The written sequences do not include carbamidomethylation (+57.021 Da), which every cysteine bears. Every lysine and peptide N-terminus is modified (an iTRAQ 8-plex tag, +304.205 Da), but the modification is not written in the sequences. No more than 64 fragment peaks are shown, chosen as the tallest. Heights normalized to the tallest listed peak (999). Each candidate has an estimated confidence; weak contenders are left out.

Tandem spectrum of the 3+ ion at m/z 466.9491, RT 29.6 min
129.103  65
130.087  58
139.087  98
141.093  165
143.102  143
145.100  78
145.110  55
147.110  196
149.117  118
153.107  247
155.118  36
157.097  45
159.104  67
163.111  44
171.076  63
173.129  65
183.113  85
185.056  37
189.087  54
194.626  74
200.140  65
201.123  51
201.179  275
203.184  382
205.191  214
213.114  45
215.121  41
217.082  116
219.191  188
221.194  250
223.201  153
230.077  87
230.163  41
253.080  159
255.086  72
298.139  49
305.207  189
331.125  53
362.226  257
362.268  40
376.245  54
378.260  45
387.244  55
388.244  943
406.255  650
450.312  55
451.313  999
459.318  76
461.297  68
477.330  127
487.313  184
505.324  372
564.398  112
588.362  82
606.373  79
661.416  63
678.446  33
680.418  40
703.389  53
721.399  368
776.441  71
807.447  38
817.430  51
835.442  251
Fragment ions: 451.31 y1 | 564.40 y2 | 678.45 y3 | 406.26 b1 | 505.32 b2 | 606.37 b3 | 721.40 b4 | 835.44 b5 | 661.42 y3-NH3 | 776.44 y4-NH3 | 487.31 b2-H2O | 588.36 b3-H2O | 703.39 b4-H2O | 817.43 b5-H2O | 378.26 a1 | 477.33 a2 | 807.45 a5 | 331.13 internal TN(+0.98)N
Best hit: TVTN(+0.98)NLK, 99%
Elemental formula: C47[13C]14H107N15[15N]2O19 | Monoisotopic mass: 1397.8340 Da | Precursor mass error: -6.1 ppm | Backbone bonds with an ion: 6 of 6 | Measured neutral mass: 1397.825 Da | Residues whose order the peaks leave open: none

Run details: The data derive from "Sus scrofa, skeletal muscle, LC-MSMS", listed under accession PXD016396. Sample species: Sus scrofa domesticus. Conditions of this sample: run type: fraction series; strain: Duroc x Landrace x Large White crossbred; material: longissimus dorsi skeletal muscle; multiplexed diets: control (1.31% lysine), lysine deficiency (0.83% lysine), lysine rescue, pooled reference; fraction: 10. Proteolysis was carried out with trypsin. Acquired on Orbitrap Fusion with HCD.